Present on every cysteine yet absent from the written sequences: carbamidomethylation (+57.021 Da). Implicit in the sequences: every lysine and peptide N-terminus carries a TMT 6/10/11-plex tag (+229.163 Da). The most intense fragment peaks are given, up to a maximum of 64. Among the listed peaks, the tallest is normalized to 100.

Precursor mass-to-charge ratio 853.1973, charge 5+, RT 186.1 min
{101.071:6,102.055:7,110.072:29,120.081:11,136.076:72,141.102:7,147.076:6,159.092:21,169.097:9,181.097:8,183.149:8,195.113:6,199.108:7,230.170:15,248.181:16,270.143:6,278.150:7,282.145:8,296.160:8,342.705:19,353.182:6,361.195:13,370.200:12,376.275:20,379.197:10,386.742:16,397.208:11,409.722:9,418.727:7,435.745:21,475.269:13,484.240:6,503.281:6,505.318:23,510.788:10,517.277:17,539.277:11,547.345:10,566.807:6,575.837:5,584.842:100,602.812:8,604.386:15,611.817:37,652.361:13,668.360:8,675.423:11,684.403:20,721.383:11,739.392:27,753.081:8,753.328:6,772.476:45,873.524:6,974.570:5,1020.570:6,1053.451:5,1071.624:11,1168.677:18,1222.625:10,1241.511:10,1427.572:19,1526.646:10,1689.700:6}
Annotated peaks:
- y1, 376.275
- y2, 505.318
- y3, 604.386
- y4, 675.423
- y5, 772.476
- y5++, 386.742
- y6, 873.524
- y7, 974.570
- y8, 1071.624
- y9, 1168.677
- y9++, 584.842
- b3, 539.277
- b3++, 270.143
- b4, 652.361
- b5, 739.392
- b5++, 370.200
- b6++, 418.727
- b7++, 475.269
- b8, 1020.570
- b8++, 510.788
- b10, 1222.625
- b10++, 611.817
- b11++, 668.360
- y9-H2O++, 575.837
- b5-H2O, 721.383
- b5-H2O++, 361.195
- b6-H2O++, 409.722
- b10-H2O++, 602.812
- int PA-CO, 141.102
- int PA, 169.097
- int PT-H2O, 181.097
- int PP, 195.113
- int PT, 199.108
- int PPT-H2O, 278.150
- int PPT, 296.160
- int PPTT, 397.208
- int PLASD, 484.240
- immonium E, 102.055
- immonium H, 110.072
- immonium Y, 136.076
- tag ion, 230.170
Peptide: GHDLSPLASDILTNTS[+79.9663]GS[+79.9663]MDEGDDYLPPTTPAVEK
Assignment confidence: speculative
Other possibilities: GHDLSPLASDILT[+79.9663]NTS[+79.9663]GSMDEGDDYLPPTTPAVEK [speculative]; GHDLSPLASDILTNT[+79.9663]S[+79.9663]GSMDEGDDYLPPTTPAVEK [speculative]; GHDLSPLASDILTNT[+79.9663]SGS[+79.9663]MDEGDDYLPPTTPAVEK [speculative]

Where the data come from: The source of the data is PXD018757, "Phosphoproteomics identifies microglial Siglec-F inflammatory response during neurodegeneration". Taxon: Mus musculus. The sample: method: TMT labelled, phosphopeptide enrichment, LC-MS/MS. Digest: trypsin. Precursor fragmentation: HCD.